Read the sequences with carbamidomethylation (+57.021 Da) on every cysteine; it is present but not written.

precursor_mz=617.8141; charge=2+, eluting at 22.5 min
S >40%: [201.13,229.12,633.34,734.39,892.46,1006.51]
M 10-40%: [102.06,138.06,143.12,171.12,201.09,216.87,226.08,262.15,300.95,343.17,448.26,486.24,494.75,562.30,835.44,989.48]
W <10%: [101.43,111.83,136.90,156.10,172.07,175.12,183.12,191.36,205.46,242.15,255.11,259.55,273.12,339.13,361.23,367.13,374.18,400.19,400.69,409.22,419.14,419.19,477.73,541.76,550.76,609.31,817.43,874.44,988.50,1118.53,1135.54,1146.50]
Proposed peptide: VENGTTANSVSR, high, 99%
Matched intensity: 72%
Order not shown by the fragments: none
Identified fragments:
  102.06 imm E
  172.07 NG internal
  175.12 y1+
  201.13 a2+
  229.12 b2+
  255.11 NGT-H2O internal
  262.15 y2+
  273.12 NGT internal
  343.17 b3+
  361.23 y3+
  400.19 b4+
  409.22 y8-H2O++
  448.26 y4+
  494.75 y10-H2O++
  562.30 y5+
  633.34 y6+
  734.39 y7+
  817.43 y8-H2O+
  835.44 y8+
  892.46 y9+
  988.50 y10-H2O+
  989.48 y10-NH3+
  1006.51 y10+
  1118.53 y11-NH3+
  1135.54 y11+

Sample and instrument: Recorded for this sample: material: bacterial cells; medium: meat simulation medium; time: exponential growth phase. Proteins were digested with trypsin. Tandem mass spectra were obtained on Q Exactive HF-X by means of HCD fragmentation.